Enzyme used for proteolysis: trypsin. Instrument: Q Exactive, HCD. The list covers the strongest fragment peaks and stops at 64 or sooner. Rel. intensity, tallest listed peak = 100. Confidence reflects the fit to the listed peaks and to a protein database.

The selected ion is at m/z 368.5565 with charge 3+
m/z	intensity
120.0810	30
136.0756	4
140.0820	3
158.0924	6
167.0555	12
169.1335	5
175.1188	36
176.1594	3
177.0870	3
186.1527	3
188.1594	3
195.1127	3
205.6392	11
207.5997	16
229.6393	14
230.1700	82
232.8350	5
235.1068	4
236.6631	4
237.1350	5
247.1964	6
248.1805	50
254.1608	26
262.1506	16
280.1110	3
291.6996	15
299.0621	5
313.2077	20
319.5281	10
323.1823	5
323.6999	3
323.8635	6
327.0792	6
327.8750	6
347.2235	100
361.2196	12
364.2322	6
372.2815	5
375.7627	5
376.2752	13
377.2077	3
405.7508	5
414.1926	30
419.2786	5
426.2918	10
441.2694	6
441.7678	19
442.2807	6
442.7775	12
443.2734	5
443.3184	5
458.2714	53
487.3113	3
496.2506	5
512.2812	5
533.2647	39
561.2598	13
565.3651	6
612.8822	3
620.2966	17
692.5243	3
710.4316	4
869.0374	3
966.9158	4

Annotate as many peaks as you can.
175.1188 [y1 +R], 262.1506 [y2 +S], 361.2196 [y3 +V], 458.2714 [y4 +P], 229.6393 [y4^2], 364.2322 [y6^2 +LR], 377.2077 [b1 +[TMT6plex]-M[Oxidation]], 323.6999 [b3^2 +LR], 158.0924 [y1-17], 710.4316 [y6-17], 426.2918 [b2-64], 347.2235 [p-64^3], 230.1700 [whole tag]

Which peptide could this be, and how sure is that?
[TMT6plex]-M[Oxidation]LRPVSR
Match confidence: 98%

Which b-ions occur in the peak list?
b1 and b3.

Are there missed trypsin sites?
None were missed.